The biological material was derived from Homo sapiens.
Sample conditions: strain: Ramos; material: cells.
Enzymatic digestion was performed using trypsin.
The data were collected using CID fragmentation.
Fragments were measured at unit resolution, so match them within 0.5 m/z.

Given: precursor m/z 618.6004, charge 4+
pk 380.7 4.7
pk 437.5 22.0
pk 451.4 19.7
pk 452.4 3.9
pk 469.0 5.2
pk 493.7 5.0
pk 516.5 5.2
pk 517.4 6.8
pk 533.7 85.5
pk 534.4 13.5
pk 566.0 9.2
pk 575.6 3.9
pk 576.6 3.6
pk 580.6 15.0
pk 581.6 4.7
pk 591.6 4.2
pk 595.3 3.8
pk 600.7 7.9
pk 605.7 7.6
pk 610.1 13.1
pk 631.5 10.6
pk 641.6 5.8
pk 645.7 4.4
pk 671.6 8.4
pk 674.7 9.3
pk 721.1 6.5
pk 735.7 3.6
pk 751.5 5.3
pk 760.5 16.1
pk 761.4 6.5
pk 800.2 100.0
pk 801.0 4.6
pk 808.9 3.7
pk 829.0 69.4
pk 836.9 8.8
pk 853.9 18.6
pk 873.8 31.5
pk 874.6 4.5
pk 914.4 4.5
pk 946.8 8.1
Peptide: [+304.2071]-LVQDLPEELVHAGWEK[+304.2071] (99%)
Modifications: a TMTpro tag on the N-terminus and a TMTpro tag on K16; Calculated mass: 2470.3717 Da; Explained intensity: 67%; Cleavages seen: 10 of 15; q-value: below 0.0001; Protein's organism: Homo sapiens; Precursor neutral mass: 2470.372 Da
Labelled peaks: 437.5: b(5)^2+, 451.4: y(1), 452.4: y(1) iso1, 516.5: y(6)^2+, 517.4: b(2), 533.7: y(11)^3+, 580.6: y(2), 581.6: y(2) iso1, 610.1: y(13)^3+, 645.7: b(3), 671.6: b(9)^2+, 721.1: b(10)^2+, 751.5: y(10)^2+, 760.5: b(4), 761.4: b(4) iso1, 800.2: y(11)^2+, 853.9: b(13)^2+, 873.8: b(5), 874.6: b(5) iso1, 946.8: b(14)^2+